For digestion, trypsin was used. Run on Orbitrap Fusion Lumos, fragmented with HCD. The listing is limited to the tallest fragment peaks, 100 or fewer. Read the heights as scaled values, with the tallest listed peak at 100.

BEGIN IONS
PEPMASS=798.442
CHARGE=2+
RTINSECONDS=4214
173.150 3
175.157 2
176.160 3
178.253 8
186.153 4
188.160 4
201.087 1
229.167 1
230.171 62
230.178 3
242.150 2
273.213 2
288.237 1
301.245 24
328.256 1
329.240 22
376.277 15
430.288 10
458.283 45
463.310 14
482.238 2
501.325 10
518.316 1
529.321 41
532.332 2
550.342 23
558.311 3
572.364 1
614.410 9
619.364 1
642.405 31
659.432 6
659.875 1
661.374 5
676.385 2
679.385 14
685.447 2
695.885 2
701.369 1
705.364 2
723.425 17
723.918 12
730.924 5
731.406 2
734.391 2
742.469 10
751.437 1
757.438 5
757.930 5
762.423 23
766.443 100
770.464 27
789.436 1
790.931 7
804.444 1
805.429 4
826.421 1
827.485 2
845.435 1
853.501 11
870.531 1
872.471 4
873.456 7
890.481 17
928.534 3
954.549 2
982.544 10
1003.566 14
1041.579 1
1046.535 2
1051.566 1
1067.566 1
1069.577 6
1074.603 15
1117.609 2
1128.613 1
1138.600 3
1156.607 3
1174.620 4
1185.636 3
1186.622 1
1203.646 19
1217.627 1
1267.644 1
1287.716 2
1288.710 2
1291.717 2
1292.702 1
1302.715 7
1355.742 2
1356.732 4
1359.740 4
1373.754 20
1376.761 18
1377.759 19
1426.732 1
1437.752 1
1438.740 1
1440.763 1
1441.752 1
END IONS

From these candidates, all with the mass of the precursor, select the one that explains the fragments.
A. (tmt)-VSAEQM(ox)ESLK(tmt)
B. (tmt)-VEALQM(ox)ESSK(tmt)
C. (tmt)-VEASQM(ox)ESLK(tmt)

B = (tmt)-VEALQM(ox)ESSK(tmt). How many b and y ions does each candidate match? 3 for A, 14 for B and 7 for C.

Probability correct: 99%
Assignments:
230.171 tag ion
301.245 a1
329.240 b1
376.277 y1
430.288 a2
458.283 b2
463.310 y2
501.325 a3
529.321 b3
532.332 y3-H2O
550.342 y3
614.410 a4
642.405 b4
661.374 y4-H2O
679.385 y4
742.469 a5
762.423 y5-CH4SO
766.443 precursor-CH4SO++
770.464 b5
789.436 precursor-H2O++
826.421 y5
853.501 b6-CH4SO
890.481 y6-CH4SO
982.544 b7-CH4SO
1003.566 y7-CH4SO
1046.535 b7
1067.566 y7
1069.577 b8-CH4SO
1074.603 y8-CH4SO
1138.600 y8
1156.607 b9-CH4SO
1203.646 y9-CH4SO
1267.644 y9